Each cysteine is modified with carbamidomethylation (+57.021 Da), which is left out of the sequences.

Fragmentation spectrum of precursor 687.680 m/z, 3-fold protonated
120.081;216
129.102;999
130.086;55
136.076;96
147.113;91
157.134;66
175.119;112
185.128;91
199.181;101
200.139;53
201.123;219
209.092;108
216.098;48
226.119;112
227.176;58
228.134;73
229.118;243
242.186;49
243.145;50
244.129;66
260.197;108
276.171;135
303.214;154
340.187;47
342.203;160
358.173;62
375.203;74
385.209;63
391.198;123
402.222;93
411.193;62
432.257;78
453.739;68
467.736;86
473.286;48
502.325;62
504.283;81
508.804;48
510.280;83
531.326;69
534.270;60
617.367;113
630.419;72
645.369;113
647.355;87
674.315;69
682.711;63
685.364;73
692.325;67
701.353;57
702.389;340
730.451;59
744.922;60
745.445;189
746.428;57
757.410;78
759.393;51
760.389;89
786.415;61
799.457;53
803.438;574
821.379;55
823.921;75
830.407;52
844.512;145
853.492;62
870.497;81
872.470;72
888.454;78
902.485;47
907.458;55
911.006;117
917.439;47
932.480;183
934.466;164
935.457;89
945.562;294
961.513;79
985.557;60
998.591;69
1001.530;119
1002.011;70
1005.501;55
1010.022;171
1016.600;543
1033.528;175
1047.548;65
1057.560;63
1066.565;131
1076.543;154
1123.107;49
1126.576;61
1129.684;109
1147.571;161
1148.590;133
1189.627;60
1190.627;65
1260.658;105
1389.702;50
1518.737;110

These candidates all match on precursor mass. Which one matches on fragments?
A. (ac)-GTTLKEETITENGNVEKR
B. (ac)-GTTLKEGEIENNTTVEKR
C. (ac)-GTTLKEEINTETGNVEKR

(ac)-GTTLKEEINTETGNVEKR, option C. For the b and y ions, the match counts are 10 for A, 8 for B and 15 for C.

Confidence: 90%
Peaks accounted for: 175.119 [y1], 303.214 [y2], 432.257 [y3], 531.326 [y4], 645.369 [y5], 702.389 [y6], 803.438 [y7], 402.222 [y7++], 932.480 [y8], 1033.528 [y9], 1147.571 [y10], 1260.658 [y11], 1389.702 [y12], 1518.737 [y13], 823.921 [y14++], 685.364 [y6-NH3], 786.415 [y7-NH3], 935.457 [b17-NH3++], 1148.590 [y10 isotope]